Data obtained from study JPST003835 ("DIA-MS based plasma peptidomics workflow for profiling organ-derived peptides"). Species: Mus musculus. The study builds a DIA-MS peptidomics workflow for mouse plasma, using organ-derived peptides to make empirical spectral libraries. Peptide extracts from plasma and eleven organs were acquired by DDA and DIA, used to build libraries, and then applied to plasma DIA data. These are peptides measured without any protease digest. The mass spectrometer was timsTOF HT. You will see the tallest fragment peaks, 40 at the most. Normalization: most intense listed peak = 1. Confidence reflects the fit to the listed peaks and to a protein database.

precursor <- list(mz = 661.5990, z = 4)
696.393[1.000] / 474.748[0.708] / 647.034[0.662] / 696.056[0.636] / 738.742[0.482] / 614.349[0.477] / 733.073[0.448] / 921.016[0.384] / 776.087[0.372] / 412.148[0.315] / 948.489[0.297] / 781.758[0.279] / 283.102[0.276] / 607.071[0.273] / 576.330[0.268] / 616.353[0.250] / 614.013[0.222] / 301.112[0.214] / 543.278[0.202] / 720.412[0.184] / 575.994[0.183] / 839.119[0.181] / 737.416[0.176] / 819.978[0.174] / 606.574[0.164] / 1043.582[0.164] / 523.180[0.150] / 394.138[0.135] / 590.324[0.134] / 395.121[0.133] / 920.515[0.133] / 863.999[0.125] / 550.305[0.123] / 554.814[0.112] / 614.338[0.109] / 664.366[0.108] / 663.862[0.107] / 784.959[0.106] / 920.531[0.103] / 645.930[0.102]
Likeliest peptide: EGNEQFVNSAKIIKHPNFNSRTL
Posterior probability: 0.99
Other contenders: nothing close
Formula: C116H183N35O36 | Error: +3.9 ppm | Backbone bonds with an ion: 12 of 22 | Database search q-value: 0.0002 | Residues the ladder does not order: E1-N3, A10-K11, I13-K14, P16-F18, N19-L23
What each peak is: b3-H2O 283.10; b3 301.11; b4-H2O 412.15; y8^2 474.75; y9^2 543.28; y15^3 575.99; y15^3+i 576.33; y5 590.32; y16^3 614.01; y16^3+i 614.35; y17^3 647.03; y11^2 663.86; y11^2+i 664.37; y18^3 696.06; y18^3+i 696.39; y12^2 720.41; y19^3 738.74; y20^3 781.76; y14^2 819.98; y16^2 920.52; y8 948.49; y18^2 1043.58